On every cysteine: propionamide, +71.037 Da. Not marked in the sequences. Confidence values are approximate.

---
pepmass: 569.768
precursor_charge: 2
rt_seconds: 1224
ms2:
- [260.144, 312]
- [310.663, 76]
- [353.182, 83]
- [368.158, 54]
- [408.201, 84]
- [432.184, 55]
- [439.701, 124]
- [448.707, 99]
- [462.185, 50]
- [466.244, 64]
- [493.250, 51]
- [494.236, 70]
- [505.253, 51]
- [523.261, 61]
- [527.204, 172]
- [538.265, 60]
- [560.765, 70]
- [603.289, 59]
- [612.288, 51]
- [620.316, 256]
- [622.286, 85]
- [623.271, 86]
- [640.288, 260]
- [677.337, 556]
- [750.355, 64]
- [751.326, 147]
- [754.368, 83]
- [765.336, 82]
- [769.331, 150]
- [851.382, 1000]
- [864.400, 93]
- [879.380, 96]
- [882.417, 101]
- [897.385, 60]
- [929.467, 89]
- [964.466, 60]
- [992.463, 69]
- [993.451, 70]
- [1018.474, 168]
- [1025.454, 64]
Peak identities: [(466.244, "y3 +YQR"), (523.261, "y4 +G"), (620.316, "y5 +P"), (310.663, "y5++"), (677.337, "y6 +G"), (851.382, "y7 +C"), (964.466, "y8 +I"), (462.185, "b3 +CIC"), (505.253, "y4-H2O"), (603.289, "y5-NH3"), (260.144, "a2")]
Sequences that fit:
* CICGPGYQR: 99%
Molecular formula: C47H75N15O14S2; Theoretical neutral mass: 1137.5059 Da; Bond coverage: 6 of 8; From protein: Fibrillin-1 (FBN1, P35555); Protein positions: 2274-2282; Protein's organism: Homo sapiens; Neutral mass: 1137.521 Da; Stretches of unproven order: Y7-R9

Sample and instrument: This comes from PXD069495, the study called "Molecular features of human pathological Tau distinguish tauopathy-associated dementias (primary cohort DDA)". Sample organism: Homo sapiens. Sample details: material: cerebral cortex; clinical group: chronic traumatic encephalopathy; extract: sarkosyl-insoluble fraction. enzyme=trypsin. The measurements were made on timsTOF Pro.